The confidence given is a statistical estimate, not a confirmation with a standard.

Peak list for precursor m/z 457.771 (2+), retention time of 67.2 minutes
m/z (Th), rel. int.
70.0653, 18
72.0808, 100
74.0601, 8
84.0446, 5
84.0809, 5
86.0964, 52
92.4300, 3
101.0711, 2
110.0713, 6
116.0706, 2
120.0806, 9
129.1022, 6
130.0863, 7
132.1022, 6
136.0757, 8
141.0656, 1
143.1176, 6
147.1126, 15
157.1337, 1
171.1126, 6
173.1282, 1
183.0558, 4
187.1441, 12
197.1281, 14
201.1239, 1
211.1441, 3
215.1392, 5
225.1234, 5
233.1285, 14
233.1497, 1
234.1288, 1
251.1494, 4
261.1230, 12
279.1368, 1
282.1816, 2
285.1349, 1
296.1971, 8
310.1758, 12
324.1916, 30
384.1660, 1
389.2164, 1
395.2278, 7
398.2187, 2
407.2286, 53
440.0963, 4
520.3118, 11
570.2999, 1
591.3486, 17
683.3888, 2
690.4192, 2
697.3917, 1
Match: (-17.03)-QLVALPYK - 99%
Elemental formula: C45H71N9O11
Theoretical neutral mass: 913.5273 Da
Backbone bonds with an ion: 6 of 7
Precursor neutral mass: 913.527 Da
Peak identities:
- 147.1126: y1
- 310.1758: y2
- 407.2286: y3
- 520.3118: y4
- 591.3486: y5
- 690.4192: y6
- 225.1234: b2
- 324.1916: b3
- 395.2278: b4
- 129.1022: y1-H2O
- 130.0863: y1-NH3
- 389.2164: y3-H2O
- 84.0446: a1
- 197.1281: a2
- 296.1971: a3
- 143.1176: internal VA-CO
- 171.1126: internal VA
- 211.1441: internal LP
- 233.1285: internal PY-CO
- 261.1230: internal PY
- 282.1816: internal ALP
- 70.0653: imm P
- 72.0808: imm V
- 84.0809: imm K-NH3
- 86.0964: imm L/I
- 101.0711: imm Q
- 136.0757: imm Y

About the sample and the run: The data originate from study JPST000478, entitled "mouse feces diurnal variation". The specimen is from Mus musculus. Sample conditions: material: feces. Proteins were cut into peptides with trypsin. The experiment used Q Exactive as its mass spectrometer.